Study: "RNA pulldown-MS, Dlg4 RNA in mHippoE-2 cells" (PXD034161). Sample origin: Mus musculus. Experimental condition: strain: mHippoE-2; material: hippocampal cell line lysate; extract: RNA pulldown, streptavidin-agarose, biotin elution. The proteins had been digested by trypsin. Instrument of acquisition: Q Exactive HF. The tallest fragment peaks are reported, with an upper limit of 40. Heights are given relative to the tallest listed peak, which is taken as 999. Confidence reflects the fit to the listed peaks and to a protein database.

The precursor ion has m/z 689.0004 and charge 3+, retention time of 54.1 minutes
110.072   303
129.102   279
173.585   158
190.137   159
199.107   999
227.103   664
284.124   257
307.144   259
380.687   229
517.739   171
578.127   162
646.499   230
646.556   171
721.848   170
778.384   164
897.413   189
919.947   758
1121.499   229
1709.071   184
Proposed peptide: PEGPELHLASHFVNETC(+57.02)K
ID confidence: 0.99
Modifications: carbamidomethylation on C17
Calculated mass: 2063.9735 Da
Precursor error: +2.9 ppm
Share of listed intensity explained: 81%
Bond coverage: 9 of 17
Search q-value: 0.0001
Organism: Mus musculus
Measured neutral mass: 2063.979 Da
Residues whose order the peaks leave open: P1-E2, P4-E5, L8-A9, F12-T16, C17-K18
Annotated peaks:
  307.14 y2
  897.41 y7
  517.74 y8^2
  1121.50 y9
  721.85 y12^2
  778.38 y13^2
  919.95 y16^2
  227.10 b2
  284.12 b3
  380.69 b7^2
  129.10 y1-18
  199.11 a2
  110.07 H immonium